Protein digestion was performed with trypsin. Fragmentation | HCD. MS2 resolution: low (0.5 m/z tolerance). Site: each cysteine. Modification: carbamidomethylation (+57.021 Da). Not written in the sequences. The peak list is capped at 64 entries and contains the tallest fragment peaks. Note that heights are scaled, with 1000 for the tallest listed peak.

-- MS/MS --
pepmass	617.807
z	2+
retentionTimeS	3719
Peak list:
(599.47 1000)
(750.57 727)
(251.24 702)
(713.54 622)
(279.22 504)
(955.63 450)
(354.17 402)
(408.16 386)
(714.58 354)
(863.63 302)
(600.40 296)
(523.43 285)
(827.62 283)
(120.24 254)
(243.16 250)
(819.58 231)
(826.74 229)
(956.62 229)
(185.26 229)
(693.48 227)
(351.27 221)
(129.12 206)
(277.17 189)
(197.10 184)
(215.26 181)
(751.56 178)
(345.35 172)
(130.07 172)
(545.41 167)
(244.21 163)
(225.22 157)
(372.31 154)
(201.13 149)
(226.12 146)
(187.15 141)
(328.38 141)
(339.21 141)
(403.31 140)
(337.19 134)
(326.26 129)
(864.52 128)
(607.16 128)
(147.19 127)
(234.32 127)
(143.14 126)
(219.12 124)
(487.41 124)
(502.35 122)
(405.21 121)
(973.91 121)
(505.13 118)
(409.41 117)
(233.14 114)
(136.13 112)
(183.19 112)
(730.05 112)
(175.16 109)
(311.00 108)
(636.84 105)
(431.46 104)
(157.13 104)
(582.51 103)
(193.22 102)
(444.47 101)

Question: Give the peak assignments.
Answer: 147.19 = y1; 351.27 = y3; 523.43 = y5; 693.48 = y7; 750.57 = y8; 863.63 = y9; 244.21 = b2; 372.31 = b3; 599.47 = b6; 120.24 = imm. F; 600.40 = b6 isotope; 864.52 = y9 isotope

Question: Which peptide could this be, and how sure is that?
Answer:
#1 ENQLGGLGDGFK | high